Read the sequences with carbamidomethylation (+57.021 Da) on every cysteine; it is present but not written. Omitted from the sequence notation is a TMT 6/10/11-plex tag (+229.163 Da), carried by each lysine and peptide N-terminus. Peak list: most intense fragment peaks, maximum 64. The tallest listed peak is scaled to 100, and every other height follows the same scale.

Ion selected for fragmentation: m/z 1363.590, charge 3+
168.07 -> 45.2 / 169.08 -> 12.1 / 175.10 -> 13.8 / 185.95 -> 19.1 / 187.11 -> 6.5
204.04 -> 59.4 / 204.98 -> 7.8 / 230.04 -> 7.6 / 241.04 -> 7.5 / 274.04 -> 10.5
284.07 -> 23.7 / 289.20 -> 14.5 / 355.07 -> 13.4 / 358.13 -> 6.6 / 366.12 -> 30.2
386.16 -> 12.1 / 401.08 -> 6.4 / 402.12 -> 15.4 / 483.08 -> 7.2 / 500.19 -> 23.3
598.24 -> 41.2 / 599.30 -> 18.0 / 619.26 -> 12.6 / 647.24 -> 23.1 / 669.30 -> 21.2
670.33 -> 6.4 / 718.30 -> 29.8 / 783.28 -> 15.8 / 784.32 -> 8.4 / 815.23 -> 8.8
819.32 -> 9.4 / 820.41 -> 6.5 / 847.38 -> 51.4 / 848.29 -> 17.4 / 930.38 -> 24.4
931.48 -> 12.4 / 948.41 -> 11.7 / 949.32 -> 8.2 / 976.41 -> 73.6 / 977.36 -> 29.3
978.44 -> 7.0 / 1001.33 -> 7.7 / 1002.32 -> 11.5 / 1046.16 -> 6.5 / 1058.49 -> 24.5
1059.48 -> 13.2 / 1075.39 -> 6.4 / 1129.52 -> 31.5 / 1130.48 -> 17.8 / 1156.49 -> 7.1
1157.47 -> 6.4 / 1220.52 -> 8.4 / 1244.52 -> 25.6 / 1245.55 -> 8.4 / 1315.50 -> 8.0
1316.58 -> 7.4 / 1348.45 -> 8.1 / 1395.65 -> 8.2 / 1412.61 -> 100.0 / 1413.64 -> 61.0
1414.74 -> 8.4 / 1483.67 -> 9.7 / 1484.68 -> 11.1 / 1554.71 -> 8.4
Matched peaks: 175.10 = y1, 289.20 = y2, 402.12 = y3, 598.24 = y5, 669.30 = y6, 783.28 = y7, 930.38 = y8, 1001.33 = y9, 1058.49 = y10, 1129.52 = y11, 1244.52 = y12, 1315.50 = y13, 1412.61 = y14, 1483.67 = y15, 1554.71 = y16, 386.16 = b2, 500.19 = b3, 647.24 = b4, 718.30 = b5, 847.38 = b6, 976.41 = b7, 1220.52 = b9, 1348.45 = b10, 1395.65 = y14-NH3, 358.13 = a2, 619.26 = a4, 819.32 = a6, 948.41 = a7, 599.30 = y5 isotope, 670.33 = y6 isotope, 784.32 = y7 isotope, 848.29 = b6 isotope, 931.48 = y8 isotope, 977.36 = b7 isotope, 1059.48 = y10 isotope, 1130.48 = y11 isotope, 1245.55 = y12 isotope, 1316.58 = y13 isotope, 1413.64 = y14 isotope, 1484.68 = y15 isotope
Matches:
1. GVNFAEEPM[Oxidation]QSDS[Phospho]EDGEEEEAAPADAGAFNAPVINR (50%)
2. GVNFAEEPM[Oxidation]QS[Phospho]DSEDGEEEEAAPADAGAFNAPVINR (45%)
Same sequence; the site is what is uncertain.
Protein: cAMP-dependent protein kinase type II-beta regulatory subunit (PRKAR2B, P31323); Protein positions: 73-108; Neutral mass: 4087.748 Da

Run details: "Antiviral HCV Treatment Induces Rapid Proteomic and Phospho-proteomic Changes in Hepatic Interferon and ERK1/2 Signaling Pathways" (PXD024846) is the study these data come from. The analysed material came from Homo sapiens. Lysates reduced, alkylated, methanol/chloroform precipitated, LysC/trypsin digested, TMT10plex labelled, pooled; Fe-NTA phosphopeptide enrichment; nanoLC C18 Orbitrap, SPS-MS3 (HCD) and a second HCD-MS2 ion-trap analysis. Spectrometer: Orbitrap Fusion. Fragment masses are of low resolution, good to about 0.5 m/z.